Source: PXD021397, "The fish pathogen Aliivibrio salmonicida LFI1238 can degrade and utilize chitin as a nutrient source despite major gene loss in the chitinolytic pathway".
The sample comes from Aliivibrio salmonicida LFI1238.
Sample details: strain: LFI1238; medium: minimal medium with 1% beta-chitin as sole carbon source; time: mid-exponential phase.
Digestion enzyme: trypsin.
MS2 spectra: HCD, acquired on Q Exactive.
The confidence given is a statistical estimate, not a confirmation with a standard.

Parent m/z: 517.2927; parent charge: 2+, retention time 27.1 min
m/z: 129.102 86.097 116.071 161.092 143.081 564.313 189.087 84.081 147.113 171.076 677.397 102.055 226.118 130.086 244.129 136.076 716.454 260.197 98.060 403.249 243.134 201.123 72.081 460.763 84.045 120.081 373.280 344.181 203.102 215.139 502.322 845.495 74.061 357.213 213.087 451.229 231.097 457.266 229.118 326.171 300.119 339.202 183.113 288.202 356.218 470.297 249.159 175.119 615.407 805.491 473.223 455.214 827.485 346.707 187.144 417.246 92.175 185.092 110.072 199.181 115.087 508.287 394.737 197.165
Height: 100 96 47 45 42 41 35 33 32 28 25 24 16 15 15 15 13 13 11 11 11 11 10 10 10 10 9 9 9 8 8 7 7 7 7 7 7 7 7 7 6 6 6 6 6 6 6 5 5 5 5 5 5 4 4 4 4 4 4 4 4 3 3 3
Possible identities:
- STETLELIK | 0.99
Formula: C45H80N10O17 | Precursor error: +0.5 ppm | Share of listed intensity explained: 56% | Source protein: Adenine phosphoribosyltransferase (apt, B6EJ41) | Observed mass: 1032.571 Da | Order not shown by the fragments: S1-T2
Annotated peaks: 74.061 immonium T, 84.045 immonium E-H2O, 84.081 immonium K-NH3, 86.097 immonium L/I, 102.055 immonium E, 129.102 y1-H2O, 130.086 y1-NH3, 147.113 y1, 161.092 a2, 171.076 b2-H2O, 189.087 b2, 260.197 y2, 300.119 b3-H2O, 326.171 int. ETL-H2O, 344.181 int. ETL, 356.218 int. LEL, 373.280 y3, 457.266 int. TLEL, 473.223 int. ETLE, 502.322 y4, 508.287 prec-H2O²⁺, 615.407 y5, 716.454 y6, 827.485 y7-H2O, 845.495 y7
Probably co-isolated: LDKIFERL (2+), giving 229.118 b2, 288.202 y2, 357.213 b3, 417.246 y3, 470.297 b4, 564.313 y4, 677.397 y5, 805.491 y6